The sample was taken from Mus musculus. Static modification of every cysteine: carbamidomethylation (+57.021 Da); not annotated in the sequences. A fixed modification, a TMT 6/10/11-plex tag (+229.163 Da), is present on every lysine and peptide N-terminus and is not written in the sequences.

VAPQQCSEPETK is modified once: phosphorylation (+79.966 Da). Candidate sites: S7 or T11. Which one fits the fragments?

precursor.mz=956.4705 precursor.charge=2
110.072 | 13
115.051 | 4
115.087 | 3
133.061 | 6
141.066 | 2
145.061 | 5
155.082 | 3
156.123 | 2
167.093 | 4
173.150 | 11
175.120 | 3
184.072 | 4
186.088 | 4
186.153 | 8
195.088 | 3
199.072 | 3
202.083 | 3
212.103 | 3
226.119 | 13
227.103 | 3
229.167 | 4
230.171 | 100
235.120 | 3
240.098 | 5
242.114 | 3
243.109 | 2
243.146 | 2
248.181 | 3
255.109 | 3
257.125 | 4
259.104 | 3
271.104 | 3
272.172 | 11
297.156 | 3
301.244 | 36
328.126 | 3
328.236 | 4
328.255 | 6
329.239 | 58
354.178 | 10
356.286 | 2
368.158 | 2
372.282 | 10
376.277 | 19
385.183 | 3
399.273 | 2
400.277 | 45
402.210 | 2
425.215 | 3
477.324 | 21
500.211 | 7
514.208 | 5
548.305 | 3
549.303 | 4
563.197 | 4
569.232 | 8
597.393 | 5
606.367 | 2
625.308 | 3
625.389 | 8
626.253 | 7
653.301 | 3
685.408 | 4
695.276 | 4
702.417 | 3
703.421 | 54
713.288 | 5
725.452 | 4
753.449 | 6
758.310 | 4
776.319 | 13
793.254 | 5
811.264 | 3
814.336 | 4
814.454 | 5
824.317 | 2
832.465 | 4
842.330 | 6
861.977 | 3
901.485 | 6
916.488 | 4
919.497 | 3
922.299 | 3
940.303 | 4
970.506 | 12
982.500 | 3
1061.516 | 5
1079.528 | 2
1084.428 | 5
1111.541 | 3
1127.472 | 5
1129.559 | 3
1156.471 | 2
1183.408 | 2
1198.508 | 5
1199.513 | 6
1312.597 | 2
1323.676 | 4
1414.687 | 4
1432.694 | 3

Modified at S7: VAPQQCS(ph)EPETK. Evidence: y(2) at 477.324, y(4) at 703.421 and y(5) at 832.465. Fits S7. Does not fit T11.

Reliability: 99%
Peak assignments: 376.277 y(1) | 477.324 y(2) | 606.367 y(3) | 703.421 y(4) | 832.465 y(5) | 329.239 b(1) | 400.277 b(2) | 625.389 b(4) | 753.449 b(5) | 685.408 y(4)-H2O | 814.454 y(5)-H2O | 901.485 y(6)-H3PO4 | 1061.516 y(7)-H3PO4 | 1414.687 y(10)-H3PO4 | 982.500 b(7)-H3PO4 | 1111.541 b(8)-H3PO4 | 301.244 a(1) | 372.282 a(2) | 597.393 a(4) | 725.452 a(5) | 297.156 int APQ | 354.178 int PQQ | 425.215 int APQQ | 514.208 int PQQC | 230.171 whole tag